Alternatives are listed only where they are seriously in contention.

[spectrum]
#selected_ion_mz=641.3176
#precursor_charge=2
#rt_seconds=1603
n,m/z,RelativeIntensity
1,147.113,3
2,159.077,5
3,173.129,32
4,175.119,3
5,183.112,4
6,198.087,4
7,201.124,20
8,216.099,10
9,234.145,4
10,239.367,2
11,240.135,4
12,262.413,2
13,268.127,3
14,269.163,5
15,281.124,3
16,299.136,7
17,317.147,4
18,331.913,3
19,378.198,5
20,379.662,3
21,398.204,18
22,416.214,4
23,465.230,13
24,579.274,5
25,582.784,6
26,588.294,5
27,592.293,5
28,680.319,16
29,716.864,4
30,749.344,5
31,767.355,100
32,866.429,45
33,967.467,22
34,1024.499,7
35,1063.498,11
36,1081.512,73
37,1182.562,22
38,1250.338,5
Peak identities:
m/z 147.113: y1+
m/z 234.145: y2+
m/z 378.198: y4+
m/z 465.230: y5+
m/z 579.274: y6+
m/z 680.319: y7+
m/z 767.355: y8+
m/z 866.429: y9+
m/z 967.467: y10+
m/z 1024.499: y11+
m/z 1081.512: y12+
m/z 1182.562: y13+
m/z 201.124: b2+
m/z 416.214: b5+
m/z 749.344: y8-H2O+
m/z 1063.498: y12-H2O+
m/z 582.784: y13-H2O++
m/z 183.112: b2-H2O+
m/z 240.135: b3-H2O+
m/z 398.204: b5-H2O+
m/z 173.129: a2+
m/z 159.077: TG internal
m/z 198.087: TN-H2O internal
m/z 216.099: TN internal
m/z 317.147: TGGT internal
Possible peptides:
- VTGGTVSTNSGSSK [99%]
Mods: none; Elemental formula: C50H88N16O23; Calculated monoisotopic mass: 1280.6208 Da; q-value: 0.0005; Precursor neutral mass: 1280.621 Da; Specificity: one end was not made by the enzyme

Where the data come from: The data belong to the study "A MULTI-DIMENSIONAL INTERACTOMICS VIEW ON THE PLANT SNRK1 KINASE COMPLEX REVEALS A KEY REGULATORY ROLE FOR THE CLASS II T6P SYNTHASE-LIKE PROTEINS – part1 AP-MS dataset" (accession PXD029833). The specimen is from Arabidopsis thaliana. Digestion of the proteins employed trypsin.